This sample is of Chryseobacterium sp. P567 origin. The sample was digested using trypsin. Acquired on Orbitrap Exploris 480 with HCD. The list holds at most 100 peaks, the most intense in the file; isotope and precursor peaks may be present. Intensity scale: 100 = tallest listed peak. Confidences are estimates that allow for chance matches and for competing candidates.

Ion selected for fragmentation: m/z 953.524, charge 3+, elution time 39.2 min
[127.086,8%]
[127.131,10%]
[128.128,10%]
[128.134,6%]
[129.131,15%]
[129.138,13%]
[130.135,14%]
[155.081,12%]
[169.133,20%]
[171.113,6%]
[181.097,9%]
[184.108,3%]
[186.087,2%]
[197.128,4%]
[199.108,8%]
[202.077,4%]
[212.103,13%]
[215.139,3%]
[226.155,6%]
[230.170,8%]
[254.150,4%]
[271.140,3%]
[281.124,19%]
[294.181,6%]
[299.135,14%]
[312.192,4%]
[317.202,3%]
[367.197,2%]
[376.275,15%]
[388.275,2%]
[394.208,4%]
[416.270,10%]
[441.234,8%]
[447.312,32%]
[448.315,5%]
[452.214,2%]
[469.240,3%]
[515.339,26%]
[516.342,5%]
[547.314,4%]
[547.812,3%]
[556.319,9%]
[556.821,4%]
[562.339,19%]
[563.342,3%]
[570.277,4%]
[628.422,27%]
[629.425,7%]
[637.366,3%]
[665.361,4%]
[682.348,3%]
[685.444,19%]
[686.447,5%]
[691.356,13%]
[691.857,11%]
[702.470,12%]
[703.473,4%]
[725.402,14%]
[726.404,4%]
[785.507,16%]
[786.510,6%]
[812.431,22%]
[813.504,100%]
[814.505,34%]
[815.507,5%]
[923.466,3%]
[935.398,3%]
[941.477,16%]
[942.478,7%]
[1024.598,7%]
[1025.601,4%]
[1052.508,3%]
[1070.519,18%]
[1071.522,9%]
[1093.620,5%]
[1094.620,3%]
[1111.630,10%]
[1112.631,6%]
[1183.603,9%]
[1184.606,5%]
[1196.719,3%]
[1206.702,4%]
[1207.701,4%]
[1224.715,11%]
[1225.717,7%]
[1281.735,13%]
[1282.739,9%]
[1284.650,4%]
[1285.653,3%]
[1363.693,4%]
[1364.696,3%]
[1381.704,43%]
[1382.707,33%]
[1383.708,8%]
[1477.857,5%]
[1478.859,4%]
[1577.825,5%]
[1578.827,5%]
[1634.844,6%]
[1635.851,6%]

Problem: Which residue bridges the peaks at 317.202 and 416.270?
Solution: The two peaks differ by 99.068; this matches valine (V), residue mass 99.068.

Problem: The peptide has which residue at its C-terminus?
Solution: K (lysine).

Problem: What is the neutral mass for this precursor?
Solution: 2857.550 Da = 3 × (m/z − 1.00728).

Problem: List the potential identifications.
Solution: [+229.1629]-SVVLGQPNSLGPVPTLEESYDAK[+229.1629] (99%)

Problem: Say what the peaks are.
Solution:
int GP-CO	127.086
reporter	127.131
reporter	128.128
reporter	128.134
reporter	129.131
reporter	129.138
reporter	130.135
int GP	155.081
int PV-CO	169.133
int LG	171.113
int PT-H2O	181.097
int PN-CO	184.108
int GQ	186.087
int PV	197.128
int PT	199.108
int PN	212.103
int TL	215.139
intact tag	230.170
int GPV	254.150
int PNS-H2O	281.124
int PVP	294.181
int PNS	299.135
int PTL	312.192
b1	317.202
y1	376.275
a2	388.275
b2	416.270
int PTLE	441.234
y2	447.312
y2 isotope	448.315
int PNSLG	469.240
b3	515.339
b3 isotope	516.342
y3	562.339
y3 isotope	563.342
int PTLEE	570.277
b4	628.422
b4 isotope	629.425
y10-H2O^2+	682.348
b5	685.444
b5 isotope	686.447
y10^2+	691.356
y10^2+ isotope	691.857
y4	725.402
y4 isotope	726.404
a6	785.507
a6 isotope	786.510
y5	812.431
b6	813.504
b6 isotope	814.505
b6 2nd isotope	815.507
y6-H2O	923.466
y6	941.477
y6 isotope	942.478
b8	1024.598
b8 isotope	1025.601
y7-H2O	1052.508
y7	1070.519
y7 isotope	1071.522
b9-H2O	1093.620
b9-H2O isotope	1094.620
b9	1111.630
b9 isotope	1112.631
y8	1183.603
y8 isotope	1184.606
a10	1196.719
b10-H2O	1206.702
b10-H2O isotope	1207.701
b10	1224.715
b10 isotope	1225.717
b11	1281.735
b11 isotope	1282.739
y9	1284.650
y9 isotope	1285.653
y10-H2O	1363.693
y10-H2O isotope	1364.696
y10	1381.704
y10 isotope	1382.707
y10 2nd isotope	1383.708
b13	1477.857
b13 isotope	1478.859
y12	1577.825
y12 isotope	1578.827
y13	1634.844
y13 isotope	1635.851

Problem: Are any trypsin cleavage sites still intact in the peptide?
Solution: No, none.

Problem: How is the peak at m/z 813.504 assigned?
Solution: The ion observed at m/z 813.504 is b6. It represents the first 6 residues (SVVLGQ), charge 1+.

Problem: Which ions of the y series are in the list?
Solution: y1, y2, y3, y4, y5, y6, y7, y8, y9, y10, y12 and y13.

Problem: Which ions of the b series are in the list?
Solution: b1, b2, b3, b4, b5, b6, b8, b9, b10, b11 and b13.